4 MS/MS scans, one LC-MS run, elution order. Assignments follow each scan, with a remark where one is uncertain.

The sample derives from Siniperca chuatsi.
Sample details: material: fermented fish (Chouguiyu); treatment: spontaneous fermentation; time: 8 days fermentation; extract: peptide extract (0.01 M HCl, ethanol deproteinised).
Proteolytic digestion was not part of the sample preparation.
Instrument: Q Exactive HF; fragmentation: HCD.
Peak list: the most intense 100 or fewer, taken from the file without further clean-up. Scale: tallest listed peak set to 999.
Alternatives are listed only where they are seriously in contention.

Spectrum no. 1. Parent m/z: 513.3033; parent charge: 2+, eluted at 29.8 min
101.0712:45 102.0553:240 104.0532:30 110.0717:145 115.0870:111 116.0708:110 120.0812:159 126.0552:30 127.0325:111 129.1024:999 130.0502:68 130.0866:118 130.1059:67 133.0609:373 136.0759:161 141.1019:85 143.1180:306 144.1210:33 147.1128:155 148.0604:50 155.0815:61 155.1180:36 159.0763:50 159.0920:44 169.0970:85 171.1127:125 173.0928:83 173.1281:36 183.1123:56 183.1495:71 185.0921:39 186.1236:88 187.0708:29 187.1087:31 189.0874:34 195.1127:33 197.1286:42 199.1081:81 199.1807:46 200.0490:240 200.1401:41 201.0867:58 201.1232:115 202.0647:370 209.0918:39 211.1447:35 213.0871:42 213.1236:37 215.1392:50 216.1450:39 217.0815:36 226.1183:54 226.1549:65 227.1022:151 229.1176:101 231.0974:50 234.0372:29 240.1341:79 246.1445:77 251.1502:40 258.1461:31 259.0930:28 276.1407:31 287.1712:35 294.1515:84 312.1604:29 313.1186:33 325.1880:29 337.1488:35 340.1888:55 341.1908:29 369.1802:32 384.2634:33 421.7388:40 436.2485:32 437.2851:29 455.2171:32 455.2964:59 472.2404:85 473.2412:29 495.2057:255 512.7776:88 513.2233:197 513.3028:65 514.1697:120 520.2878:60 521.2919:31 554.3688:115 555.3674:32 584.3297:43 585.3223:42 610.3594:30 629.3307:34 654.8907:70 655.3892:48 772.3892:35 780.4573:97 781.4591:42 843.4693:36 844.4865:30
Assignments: 133.0609 -> y1, 246.1445 -> y2, 472.2404 -> y4, 171.1127 -> b2, 455.2964 -> b5, 554.3688 -> b6, 780.4573 -> b8, 229.1176 -> y2-17, 455.2171 -> y4-17, 437.2851 -> b5-18, 143.1180 -> a2, 200.1401 -> a3, 513.3028 -> precursor(2+), 102.0553 -> Imm-E, 144.1210 -> a2 M+1, 473.2412 -> y4 M+1, 555.3674 -> b6 M+1, 781.4591 -> b8 M+1
Possible peptides:
* AVGKVVPELN [high, 90%]
Monoisotopic mass: 1024.5917 Da | Cleavages seen: 5 of 9

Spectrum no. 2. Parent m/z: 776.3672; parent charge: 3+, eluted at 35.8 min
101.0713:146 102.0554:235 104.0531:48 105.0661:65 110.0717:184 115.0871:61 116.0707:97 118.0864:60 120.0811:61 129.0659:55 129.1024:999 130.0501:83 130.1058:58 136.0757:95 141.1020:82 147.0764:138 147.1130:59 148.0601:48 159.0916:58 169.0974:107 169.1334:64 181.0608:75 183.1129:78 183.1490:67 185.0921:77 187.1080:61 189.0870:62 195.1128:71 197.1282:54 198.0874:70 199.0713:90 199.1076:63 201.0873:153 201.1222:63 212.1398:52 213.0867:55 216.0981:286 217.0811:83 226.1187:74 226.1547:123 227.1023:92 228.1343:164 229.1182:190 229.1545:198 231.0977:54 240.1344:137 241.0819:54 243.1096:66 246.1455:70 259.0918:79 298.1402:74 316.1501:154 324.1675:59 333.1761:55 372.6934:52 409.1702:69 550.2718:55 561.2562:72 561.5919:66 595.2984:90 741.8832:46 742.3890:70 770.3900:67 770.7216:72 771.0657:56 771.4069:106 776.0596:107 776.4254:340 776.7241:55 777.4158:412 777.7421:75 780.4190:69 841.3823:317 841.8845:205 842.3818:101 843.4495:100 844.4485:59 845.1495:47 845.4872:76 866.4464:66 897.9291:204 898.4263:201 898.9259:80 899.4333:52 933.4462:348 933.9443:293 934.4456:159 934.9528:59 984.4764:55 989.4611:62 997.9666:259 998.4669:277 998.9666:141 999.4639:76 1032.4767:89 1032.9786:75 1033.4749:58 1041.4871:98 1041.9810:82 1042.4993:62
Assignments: 118.0864 -> y1, 246.1455 -> y2, 333.1761 -> y3, 841.3823 -> b14(2+), 897.9291 -> b15(2+), 933.4462 -> b16(2+), 997.9666 -> b17(2+), 1041.4871 -> b18(2+), 228.1343 -> y2-18, 229.1182 -> y2-17, 316.1501 -> y3-17, 550.2718 -> y10-18(2+), 989.4611 -> b17-17(2+), 1032.4767 -> b18-18(2+), 101.0713 -> Imm-Q, 102.0554 -> Imm-E, 104.0531 -> Imm-M, 110.0717 -> Imm-H, 841.8845 -> b14(2+) M+1, 842.3818 -> b14(2+) M+2, 898.4263 -> b15(2+) M+1, 898.9259 -> b15(2+) M+2, 899.4333 -> b15(2+) M+3, 933.9443 -> b16(2+) M+1, 934.4456 -> b16(2+) M+2, 934.9528 -> b16(2+) M+3, 998.4669 -> b17(2+) M+1, 998.9666 -> b17(2+) M+2, 999.4639 -> b17(2+) M+3, 1032.9786 -> b18-18(2+) M+1, 1033.4749 -> b18-18(2+) M+2, 1041.9810 -> b18(2+) M+1
Possible peptides:
* KVQHEMEEAQERADIAESQV [high, 90%]
Monoisotopic mass: 2326.0859 Da | Cleavages seen: 6 of 19

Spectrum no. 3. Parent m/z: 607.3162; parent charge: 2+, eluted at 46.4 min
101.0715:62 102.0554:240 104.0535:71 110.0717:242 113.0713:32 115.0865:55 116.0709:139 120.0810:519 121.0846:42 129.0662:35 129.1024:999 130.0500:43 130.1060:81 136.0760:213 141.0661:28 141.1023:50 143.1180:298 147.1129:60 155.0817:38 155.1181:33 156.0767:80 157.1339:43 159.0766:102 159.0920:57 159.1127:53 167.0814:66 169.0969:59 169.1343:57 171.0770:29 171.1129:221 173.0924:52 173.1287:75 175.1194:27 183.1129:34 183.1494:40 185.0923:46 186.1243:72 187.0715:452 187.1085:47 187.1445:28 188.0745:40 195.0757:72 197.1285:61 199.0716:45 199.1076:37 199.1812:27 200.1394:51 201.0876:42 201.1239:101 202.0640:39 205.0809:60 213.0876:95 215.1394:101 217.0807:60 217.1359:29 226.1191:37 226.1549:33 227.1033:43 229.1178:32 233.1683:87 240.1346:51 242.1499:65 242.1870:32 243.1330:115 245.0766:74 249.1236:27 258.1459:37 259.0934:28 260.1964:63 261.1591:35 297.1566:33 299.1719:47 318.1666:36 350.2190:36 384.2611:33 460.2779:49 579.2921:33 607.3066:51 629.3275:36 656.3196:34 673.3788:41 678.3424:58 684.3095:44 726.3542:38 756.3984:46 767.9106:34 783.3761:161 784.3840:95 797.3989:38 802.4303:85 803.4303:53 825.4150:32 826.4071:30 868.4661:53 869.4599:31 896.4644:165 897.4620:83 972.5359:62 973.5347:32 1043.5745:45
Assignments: 205.0809 -> y2, 318.1666 -> y3, 350.2190 -> b3, 579.2921 -> b5, 726.3542 -> b6, 783.3761 -> b7, 896.4644 -> b8, 187.0715 -> y2-18, 868.4661 -> a8, 102.0554 -> Imm-E, 110.0717 -> Imm-H, 120.0810 -> Imm-F, 121.0846 -> Imm-F M+1, 188.0745 -> y2-18 M+1, 784.3840 -> b7 M+1, 897.4620 -> b8 M+1
Possible peptides:
* VIHDNFGIIEG [high, 90%]
Monoisotopic mass: 1212.6139 Da | Cleavages seen: 6 of 10

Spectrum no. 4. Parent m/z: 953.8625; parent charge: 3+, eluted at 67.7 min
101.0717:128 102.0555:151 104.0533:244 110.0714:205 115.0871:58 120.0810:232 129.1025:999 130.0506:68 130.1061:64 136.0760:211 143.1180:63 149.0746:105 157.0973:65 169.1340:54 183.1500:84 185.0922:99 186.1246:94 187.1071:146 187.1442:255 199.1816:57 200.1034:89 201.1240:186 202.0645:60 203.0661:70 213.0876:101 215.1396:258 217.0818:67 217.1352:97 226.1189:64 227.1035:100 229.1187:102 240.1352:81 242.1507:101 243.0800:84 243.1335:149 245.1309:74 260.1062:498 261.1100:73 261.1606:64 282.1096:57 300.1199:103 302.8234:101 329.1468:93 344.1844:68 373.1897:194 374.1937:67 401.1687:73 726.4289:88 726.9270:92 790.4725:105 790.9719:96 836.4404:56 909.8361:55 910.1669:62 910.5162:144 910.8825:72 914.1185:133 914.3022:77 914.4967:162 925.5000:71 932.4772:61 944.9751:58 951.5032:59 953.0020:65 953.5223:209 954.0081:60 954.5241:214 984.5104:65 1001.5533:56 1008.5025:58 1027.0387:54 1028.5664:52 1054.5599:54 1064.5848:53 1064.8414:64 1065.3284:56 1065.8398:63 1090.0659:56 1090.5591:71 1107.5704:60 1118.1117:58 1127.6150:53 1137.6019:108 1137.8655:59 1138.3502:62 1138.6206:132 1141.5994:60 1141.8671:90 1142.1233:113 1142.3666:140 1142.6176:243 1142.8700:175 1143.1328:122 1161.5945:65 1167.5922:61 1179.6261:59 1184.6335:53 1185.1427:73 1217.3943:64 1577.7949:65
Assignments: none
Possible peptides: no confident match